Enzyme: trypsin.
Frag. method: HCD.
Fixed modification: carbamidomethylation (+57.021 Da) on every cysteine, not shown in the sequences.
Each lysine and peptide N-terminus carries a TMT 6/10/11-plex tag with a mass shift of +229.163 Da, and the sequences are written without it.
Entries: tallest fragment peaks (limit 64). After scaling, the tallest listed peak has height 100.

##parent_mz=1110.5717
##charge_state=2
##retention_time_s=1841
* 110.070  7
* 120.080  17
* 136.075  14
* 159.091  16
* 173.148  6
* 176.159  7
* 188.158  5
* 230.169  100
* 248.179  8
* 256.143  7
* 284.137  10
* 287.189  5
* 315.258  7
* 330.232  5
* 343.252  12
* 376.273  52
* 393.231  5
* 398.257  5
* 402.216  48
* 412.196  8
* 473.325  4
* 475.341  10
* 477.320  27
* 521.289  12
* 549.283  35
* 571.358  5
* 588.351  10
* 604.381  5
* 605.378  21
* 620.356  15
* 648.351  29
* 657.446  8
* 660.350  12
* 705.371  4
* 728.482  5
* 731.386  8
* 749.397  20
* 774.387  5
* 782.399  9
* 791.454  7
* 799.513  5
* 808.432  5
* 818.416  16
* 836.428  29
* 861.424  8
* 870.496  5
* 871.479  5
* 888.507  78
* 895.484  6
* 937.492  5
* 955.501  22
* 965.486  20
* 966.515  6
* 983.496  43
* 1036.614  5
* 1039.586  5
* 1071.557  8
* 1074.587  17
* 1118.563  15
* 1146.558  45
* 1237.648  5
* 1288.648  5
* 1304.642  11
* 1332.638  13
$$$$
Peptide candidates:
1. GDFVTSFYWPWQTK (high, 99%)
PTMs: only the fixed ones; Elemental formula: C103[13C]8H152N20[15N]2O26; Precursor error: -7.6 ppm; Cleavages seen: 13 of 13; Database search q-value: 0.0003; Observed mass: 2219.129 Da
Assigned peaks: 120.08 imm(F) | 136.08 imm(Y) | 159.09 imm(W) | 230.17 whole tag | 256.14 int(WP-CO) | 284.14 int(WP) | 287.19 b1 | 376.27 y1 | 402.22 b2 | 412.20 int(PWQ) | 477.32 y2 | 521.29 a3 | 549.28 b3 | 588.35 y3-NH3 | 605.38 y3 | 620.36 a4 | 648.35 b4 | 731.39 b5-H2O | 749.40 b5 | 791.45 y4 | 808.43 a6 | 818.42 b6-H2O | 836.43 b6 | 870.50 y5-H2O | 871.48 y5-NH3 | 888.51 y5 | 955.50 a7 | 965.49 b7-H2O | 983.50 b7 | 1074.59 y6 | 1118.56 a8 | 1146.56 b8 | 1237.65 y7 | 1304.64 a9 | 1332.64 b9